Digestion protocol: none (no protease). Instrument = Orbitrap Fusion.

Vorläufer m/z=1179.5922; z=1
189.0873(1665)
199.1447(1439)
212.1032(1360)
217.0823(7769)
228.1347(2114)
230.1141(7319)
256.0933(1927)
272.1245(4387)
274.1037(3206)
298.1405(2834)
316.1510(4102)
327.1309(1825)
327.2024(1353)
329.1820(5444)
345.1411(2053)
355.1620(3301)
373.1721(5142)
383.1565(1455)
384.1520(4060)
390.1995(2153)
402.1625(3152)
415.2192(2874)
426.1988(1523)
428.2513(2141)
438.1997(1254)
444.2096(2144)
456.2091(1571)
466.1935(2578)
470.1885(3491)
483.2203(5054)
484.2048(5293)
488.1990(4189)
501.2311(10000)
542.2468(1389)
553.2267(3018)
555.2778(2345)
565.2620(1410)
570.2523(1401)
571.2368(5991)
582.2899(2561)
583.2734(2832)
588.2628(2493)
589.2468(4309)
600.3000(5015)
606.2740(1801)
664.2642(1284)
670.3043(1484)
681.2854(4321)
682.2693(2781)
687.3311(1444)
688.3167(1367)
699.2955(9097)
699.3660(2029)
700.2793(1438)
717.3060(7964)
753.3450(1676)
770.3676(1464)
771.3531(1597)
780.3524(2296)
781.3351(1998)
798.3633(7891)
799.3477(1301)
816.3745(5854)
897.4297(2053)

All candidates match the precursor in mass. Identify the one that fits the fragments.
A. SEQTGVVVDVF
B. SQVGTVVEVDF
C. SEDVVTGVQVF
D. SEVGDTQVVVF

D

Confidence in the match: 99%
Fragment matches:
217.0823 → b2
316.1510 → b3
373.1721 → b4
488.1990 → b5
589.2468 → b6
717.3060 → b7
816.3745 → b8
470.1885 → b5-H2O
571.2368 → b6-H2O
699.2955 → b7-H2O
700.2793 → b7-NH3
798.3633 → b8-H2O
799.3477 → b8-NH3
897.4297 → b9-H2O
189.0873 → a2
256.0933 → internal GDT-H2O
272.1245 → internal VGD
274.1037 → internal GDT
327.1309 → internal DTQ-H2O
327.2024 → internal QVV
329.1820 → internal TQV
345.1411 → internal DTQ
402.1625 → internal GDTQ
428.2513 → internal TQVV
444.2096 → internal DTQV